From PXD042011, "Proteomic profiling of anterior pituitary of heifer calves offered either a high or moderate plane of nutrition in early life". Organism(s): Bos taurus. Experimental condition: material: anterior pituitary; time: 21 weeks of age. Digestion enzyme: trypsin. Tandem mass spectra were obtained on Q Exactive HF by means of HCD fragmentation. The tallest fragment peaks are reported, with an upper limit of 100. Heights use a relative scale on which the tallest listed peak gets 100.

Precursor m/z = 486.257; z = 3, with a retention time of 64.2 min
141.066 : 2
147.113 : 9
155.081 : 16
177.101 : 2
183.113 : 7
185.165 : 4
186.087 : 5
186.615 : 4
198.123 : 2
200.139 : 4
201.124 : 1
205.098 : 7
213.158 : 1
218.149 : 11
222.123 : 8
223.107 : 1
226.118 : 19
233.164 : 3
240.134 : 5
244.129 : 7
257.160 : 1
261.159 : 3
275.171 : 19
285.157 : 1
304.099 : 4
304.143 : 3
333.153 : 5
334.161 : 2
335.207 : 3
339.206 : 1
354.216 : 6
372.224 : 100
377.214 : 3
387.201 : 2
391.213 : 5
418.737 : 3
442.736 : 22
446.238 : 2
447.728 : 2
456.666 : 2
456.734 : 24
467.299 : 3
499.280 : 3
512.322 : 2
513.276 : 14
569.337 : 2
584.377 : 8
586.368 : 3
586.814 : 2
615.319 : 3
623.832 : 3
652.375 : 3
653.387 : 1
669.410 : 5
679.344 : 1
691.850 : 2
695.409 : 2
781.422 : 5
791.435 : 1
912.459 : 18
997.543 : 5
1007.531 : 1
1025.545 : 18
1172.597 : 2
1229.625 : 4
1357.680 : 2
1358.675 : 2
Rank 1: VQDERRQLQER, likely
Annotated peaks: y9 (1229.625); y9++ (615.319); y10 (1357.680); y10++ (679.344); b7 (912.459); b7++ (456.734); b8 (1025.545); b8++ (513.276); b7-H2O++ (447.728); b8-H2O (1007.531); a2 (200.139); a8 (997.543); y10 isotope (1358.675)